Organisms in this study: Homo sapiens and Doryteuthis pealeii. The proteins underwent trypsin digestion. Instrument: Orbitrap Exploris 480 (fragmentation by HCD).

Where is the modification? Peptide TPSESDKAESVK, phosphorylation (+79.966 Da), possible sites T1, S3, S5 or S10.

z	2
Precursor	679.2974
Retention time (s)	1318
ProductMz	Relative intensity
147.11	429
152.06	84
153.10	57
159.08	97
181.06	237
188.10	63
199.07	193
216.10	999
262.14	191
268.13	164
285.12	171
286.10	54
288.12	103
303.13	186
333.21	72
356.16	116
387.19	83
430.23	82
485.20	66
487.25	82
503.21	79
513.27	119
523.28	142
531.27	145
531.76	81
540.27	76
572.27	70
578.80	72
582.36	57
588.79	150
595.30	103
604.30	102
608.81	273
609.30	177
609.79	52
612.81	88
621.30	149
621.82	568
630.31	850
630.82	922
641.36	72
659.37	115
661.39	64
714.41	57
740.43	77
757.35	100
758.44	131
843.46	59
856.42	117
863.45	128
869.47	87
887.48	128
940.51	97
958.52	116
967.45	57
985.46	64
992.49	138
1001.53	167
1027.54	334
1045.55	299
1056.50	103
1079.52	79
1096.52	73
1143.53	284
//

A fit to y10^2 at 540.27, y11^2 at 588.79 and y10 at 1079.52 is obtained with T1 and not with S3. Placement on T1 fits y11^2 at 588.79, y8 at 863.45 and y9 at 992.49; placement on S5 does not. It is T1, and not S10, that fits y11^2 at 588.79, y8 at 863.45 and y9 at 992.49. The position is T1, as in T(+79.97)PSESDKAESVK.

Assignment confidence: 0.99
Assignments:
ion	m/z
y1	147.11
y3	333.21
y6	661.39
y8	863.45
y9	992.49
y10	1079.52
y10^2	540.27
y11^2	588.79
b3-98	268.13
prec-98^2	630.31
internal AES	288.12
internal AESV	387.19